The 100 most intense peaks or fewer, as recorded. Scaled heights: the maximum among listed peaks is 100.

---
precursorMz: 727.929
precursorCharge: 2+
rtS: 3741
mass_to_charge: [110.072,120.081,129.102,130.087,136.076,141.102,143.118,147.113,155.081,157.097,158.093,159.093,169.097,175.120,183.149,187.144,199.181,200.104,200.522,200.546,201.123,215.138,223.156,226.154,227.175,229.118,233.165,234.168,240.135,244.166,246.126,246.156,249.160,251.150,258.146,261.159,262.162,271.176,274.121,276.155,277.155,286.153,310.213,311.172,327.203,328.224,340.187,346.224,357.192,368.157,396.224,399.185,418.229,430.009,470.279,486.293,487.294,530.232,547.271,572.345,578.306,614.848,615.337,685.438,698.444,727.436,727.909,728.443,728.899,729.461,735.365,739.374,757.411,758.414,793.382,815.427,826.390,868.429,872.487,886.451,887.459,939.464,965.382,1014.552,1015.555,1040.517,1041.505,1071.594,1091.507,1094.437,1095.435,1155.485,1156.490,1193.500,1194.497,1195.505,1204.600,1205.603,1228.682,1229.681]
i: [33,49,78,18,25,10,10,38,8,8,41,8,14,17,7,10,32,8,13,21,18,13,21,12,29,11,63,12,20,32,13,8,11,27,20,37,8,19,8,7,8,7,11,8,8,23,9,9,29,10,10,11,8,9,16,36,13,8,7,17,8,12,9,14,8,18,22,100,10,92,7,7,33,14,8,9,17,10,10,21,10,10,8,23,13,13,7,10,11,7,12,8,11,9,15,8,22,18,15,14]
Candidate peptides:
  IITLKEPIEAAEK	confident
Elemental formula: C66H115N15O21; Share of listed intensity explained: 25%; Bonds covered: 9 of 12; From protein: Hypoxia up-regulated protein 1 (GEV33_013137, A0A8J6H7H4); Protein positions: 623-635; Measured neutral mass: 1453.843 Da
Ion assignments:
  129.10 y1-18
  130.09 y1-17
  147.11 y1
  199.18 a2
  227.18 b2
  258.15 y2-18
  276.16 y2
  310.21 b3-18
  328.22 b3
  340.19 internal EPI
  418.23 y4
  547.27 y5
  614.85 y11^2+
  698.44 b6
  757.41 y7
  758.41 y7 isotope
  886.45 y8
  887.46 y8 isotope
  1014.55 y9
  1015.56 y9 isotope
  1228.68 y11
  1229.68 y11 isotope

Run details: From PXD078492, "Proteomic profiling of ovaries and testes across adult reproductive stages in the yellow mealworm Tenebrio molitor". The sample analysed here came from Tenebrio molitor. The sample: material: ovary; time: 1 days post-eclosion. Enzymatic digestion was performed using trypsin. For these measurements the instrument was Q Exactive HF and fragmentation was done by HCD.